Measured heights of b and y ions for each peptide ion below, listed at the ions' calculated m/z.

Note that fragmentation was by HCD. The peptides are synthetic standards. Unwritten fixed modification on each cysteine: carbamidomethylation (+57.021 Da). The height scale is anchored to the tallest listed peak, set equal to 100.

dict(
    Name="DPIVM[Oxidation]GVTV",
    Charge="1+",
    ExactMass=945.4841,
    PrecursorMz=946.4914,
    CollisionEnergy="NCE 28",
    x=[326.1711,425.2395,522.2592,572.2748,621.3276,629.2963,728.3647,829.4124],
    y=[48,53,18,51,19,58,100,32],
    ann=["b3","b4","y5","b5","y6","b6","b7","b8"]
)

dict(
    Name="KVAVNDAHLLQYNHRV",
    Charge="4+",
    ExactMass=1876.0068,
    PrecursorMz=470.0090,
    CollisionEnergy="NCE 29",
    x=[118.0863,206.1268,228.1707,263.1483,274.1874,299.2078,344.6799,348.1979,393.8842,398.2762,408.7092,411.2463,417.5633,418.2247,465.2512,474.7667,493.9199,521.7933,525.2892,526.9427,531.3087,550.6218,583.6445,587.3165,590.3227,595.3380,625.8412,627.3461,676.8697,683.3547,688.3525,698.3832,740.3762,789.9104,816.4111,825.4290,929.4952,1042.5792],
    y=[26,8,9,3,12,4,6,4,33,4,7,36,57,26,23,17,15,38,47,26,21,64,19,12,46,24,23,35,5,17,32,11,100,41,15,36,12,7],
    ann=["y1","y3++","b2","y4++","y2","b3","y5++","y8+++","y9+++","b4","y6++","y3","y10+++","b8++","y7++","b9++","y12+++","y8++","y4","y13+++","b10++","y14+++","y15+++","b15+++","y9++","b11++","y10++","b6","b12++","y11++","y5","b7","y12++","y13++","y6","y14++","y7","y8"]
)

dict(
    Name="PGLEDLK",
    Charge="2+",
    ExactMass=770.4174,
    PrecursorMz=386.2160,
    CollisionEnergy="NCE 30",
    x=[147.1128,155.0815,260.1969,268.1656,375.2238,397.2082,504.2664,512.2351,617.3505,625.3192,674.3719],
    y=[56,39,100,21,13,20,11,57,14,1,95],
    ann=["y1","b2","y2","b3","y3","b4","y4","b5","y5","b6","y6"]
)

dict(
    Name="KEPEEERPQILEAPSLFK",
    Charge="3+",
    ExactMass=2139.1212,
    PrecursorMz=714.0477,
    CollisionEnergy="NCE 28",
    x=[147.1128,258.1448,294.1812,591.3501,662.3872,739.8779,764.4301,775.3965,828.9514,867.4388,893.4727,904.5139,923.9809,941.9991,997.5151,1006.5204],
    y=[16,10,18,8,5,5,7,9,8,6,8,4,7,100,10,18],
    ann=["y1","b2","y2","y5","y6","b12++","y13++","b13++","y14++","b15++","y15++","y8","b16++","y16++","b17++","y17++"]
)

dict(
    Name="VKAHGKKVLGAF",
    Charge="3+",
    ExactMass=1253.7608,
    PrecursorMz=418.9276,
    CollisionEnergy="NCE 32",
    x=[166.0863,228.1707,237.1234,294.1448,299.2078,478.7874,509.8297,514.3060,545.3482,578.3535,621.3831,819.5087,956.5676],
    y=[100,5,12,3,5,17,6,10,8,26,5,11,4],
    ann=["y1","b2","y2","y3","b3","y9++","b10++","y10++","b11++","y11++","b6","y8","y9"]
)

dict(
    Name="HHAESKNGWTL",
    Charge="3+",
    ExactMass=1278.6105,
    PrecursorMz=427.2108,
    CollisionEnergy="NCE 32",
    x=[132.1019,138.0662,233.1496,238.1060,275.1251,346.1622,402.6910,431.2017,475.2048,562.2368,690.3318,861.3962],
    y=[100,7,35,10,94,12,6,10,26,13,9,8],
    ann=["y1","b2++","y2","b4++","b2","b3","b7++","b8++","b4","b5","b6","b8"]
)

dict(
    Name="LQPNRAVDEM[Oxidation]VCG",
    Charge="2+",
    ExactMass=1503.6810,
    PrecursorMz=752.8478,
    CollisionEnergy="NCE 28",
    x=[236.0699,242.1499,335.1384,447.7432,482.1738,512.2645,585.7822,609.3467,611.2164,632.2764,635.3165,680.3839,715.3318,726.2433,779.4523,894.4792,1023.5218,1052.4500,1166.4929,1170.5571,1263.5457,1269.6256],
    y=[100,79,20,1,5,6,22,4,1,30,5,5,2,1,25,20,14,2,1,23,85,34],
    ann=["y2","b2","y3","b8++","y4","b9++","b10++","b5","y5","y11++","b11++","b6","b12++","y6","b7","b8","b9","y9","y10","b10","y11","b11"]
)

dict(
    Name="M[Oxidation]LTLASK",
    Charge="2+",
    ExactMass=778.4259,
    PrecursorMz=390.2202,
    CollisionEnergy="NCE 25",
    x=[147.1128,234.1448,260.1605,261.1267,305.1819,316.7025,362.1744,418.2660,475.2585,519.3137,546.2956,632.3978,633.3276],
    y=[15,35,2,26,36,1,7,26,1,100,2,23,1],
    ann=["y1","y2","y5++","b2","y3","y6++","b3","y4","b4","y5","b5","y6","b6"]
)

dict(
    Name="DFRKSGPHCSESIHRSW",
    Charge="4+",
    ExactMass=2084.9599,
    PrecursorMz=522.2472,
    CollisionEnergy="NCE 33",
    x=[205.0972,292.1292,293.1483,349.6903,391.5137,393.2063,419.2037,434.5279,448.2303,463.2356,463.5386,465.8789,513.8968,543.2509,546.9196,547.2987,581.2589,585.2892,586.7669,598.9532,627.9639,649.7884,651.2882,691.3522,694.8042,698.3733,751.3463,785.4053,914.4479,1001.4799],
    y=[15,7,59,8,2,13,3,11,30,23,9,6,3,10,3,3,16,100,7,4,12,11,27,8,53,8,12,11,2,3],
    ann=["y1","y2","y4++","y5++","b10+++","y6++","b3","b11+++","y3","b8++","b12+++","y11+++","y13+++","b9++","b14+++","b4","y9++","y4","b10++","b15+++","b16+++","y10++","b11++","b6","b12++","y5","b13++","y6","y7","y8"]
)

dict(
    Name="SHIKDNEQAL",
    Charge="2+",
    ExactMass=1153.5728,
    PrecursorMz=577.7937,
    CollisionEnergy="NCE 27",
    x=[132.1019,203.1390,225.0982,331.1976,338.1823,348.1772,412.6985,466.2773,476.7278,512.2463,534.2776,574.2831,581.3042,689.3101,695.3471,817.4050,824.3897,930.4891,952.4483,1023.4854],
    y=[9,24,55,4,23,1,6,3,60,100,8,1,4,1,5,18,16,32,23,6],
    ann=["y1","y2","b2","y3","b3","b6++","b7++","b4","b8++","b9++","y9++","y5","b5","y6","b6","y7","b7","y8","b8","b9"]
)

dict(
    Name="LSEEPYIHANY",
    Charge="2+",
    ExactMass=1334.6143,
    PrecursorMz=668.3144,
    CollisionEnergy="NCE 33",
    x=[182.0812,201.1234,296.1241,330.1660,367.1612,439.2138,459.2086,504.2201,617.3042,719.3246,780.3675,832.4087,877.4203,969.4677,1006.4629,1135.5055,1154.5476,1222.5375],
    y=[8,36,4,13,3,26,13,83,22,6,11,8,100,2,10,10,1,22],
    ann=["y1","b2","y2","b3","y3","y7++","b4","y4","y5","b6","y6","b7","y7","b8","y8","y9","b10","y10"]
)

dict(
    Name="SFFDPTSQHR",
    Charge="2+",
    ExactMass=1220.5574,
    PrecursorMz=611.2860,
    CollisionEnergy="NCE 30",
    x=[175.1190,235.1077,312.1779,314.6617,363.1881,382.1761,420.7016,440.2365,494.2358,497.2031,527.2685,567.7700,594.2559,628.3162,725.3689,840.3959,910.3941,987.4643,1047.4530],
    y=[5,42,4,1,45,5,10,3,14,6,8,4,1,8,100,30,1,26,1],
    ann=["y1","b2","y2","y5++","y6++","b3","y7++","y3","y8++","b4","y4","y9++","b5","y5","y6","y7","b8","y8","b9"]
)